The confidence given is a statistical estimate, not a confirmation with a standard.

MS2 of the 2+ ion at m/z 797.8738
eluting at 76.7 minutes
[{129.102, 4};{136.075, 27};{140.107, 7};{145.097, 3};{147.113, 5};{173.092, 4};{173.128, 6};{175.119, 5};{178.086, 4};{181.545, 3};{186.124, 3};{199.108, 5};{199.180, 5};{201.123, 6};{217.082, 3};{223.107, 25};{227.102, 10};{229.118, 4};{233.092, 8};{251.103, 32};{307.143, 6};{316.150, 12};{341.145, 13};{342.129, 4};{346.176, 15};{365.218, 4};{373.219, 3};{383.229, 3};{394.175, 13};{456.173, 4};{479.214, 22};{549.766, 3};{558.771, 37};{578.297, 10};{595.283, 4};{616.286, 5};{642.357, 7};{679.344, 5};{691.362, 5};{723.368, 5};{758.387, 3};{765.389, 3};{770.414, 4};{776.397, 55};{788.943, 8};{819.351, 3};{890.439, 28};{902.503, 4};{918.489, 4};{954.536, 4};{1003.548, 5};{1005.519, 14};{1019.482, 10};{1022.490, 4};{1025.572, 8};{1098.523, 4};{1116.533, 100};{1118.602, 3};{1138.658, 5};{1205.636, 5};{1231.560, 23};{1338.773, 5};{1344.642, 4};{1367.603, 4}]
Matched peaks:
  129.102 y1-H2O
  136.075 imm(Y)
  147.113 y1
  173.128 internal-SL-CO
  199.108 internal-PT
  201.123 internal-SL
  223.107 a2
  227.102 internal-PE
  229.118 internal-LD
  233.092 b2-H2O
  251.103 b2
  307.143 y2
  316.150 internal-SLD
  341.145 internal-PEN
  342.129 internal-DPE
  346.176 b3-H2O
  365.218 internal-PTK[Propionyl]-H2O
  383.229 internal-PTK[Propionyl]
  394.175 y3
  456.173 internal-DPEN
  479.214 b4
  549.766 y9-H2O^2
  558.771 y9^2
  578.297 y4
  616.286 y10^2
  679.344 y5
  723.368 internal-PENPTK[Propionyl]
  758.387 y6-H2O
  776.397 y6
  819.351 b7
  890.439 y7
  1019.482 y8
  1098.523 y9-H2O
  1116.533 y9
  1231.560 y10
  1344.642 y11
Assignment: YSLDPENPTK[Propionyl]SC[Carbamidomethyl]K
Certainty: fairly confident
Mass error: -0.9 ppm; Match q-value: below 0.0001; Protein: Large ribosomal subunit protein uL22 (RPL17, P18621); Species: Homo sapiens; Order not fixed by the main ion series: Y1-S2

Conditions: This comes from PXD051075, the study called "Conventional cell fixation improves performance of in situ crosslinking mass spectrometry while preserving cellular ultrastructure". Species in the dataset: Escherichia coli and Homo sapiens. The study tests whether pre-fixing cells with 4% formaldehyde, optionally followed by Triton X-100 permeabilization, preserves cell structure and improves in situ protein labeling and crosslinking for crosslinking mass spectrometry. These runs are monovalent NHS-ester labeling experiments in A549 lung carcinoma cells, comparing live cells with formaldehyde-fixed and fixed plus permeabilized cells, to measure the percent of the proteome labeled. The sample: strain: A549; material: cells; treatment: 4% formaldehyde fixation; dose: 1 mM labeling reagent; time: 30 min labeling; medium: Ham's F-12K with 10% FBS. Digest: trypsin. The measurements used Orbitrap Eclipse as the mass spectrometer and HCD for fragmentation.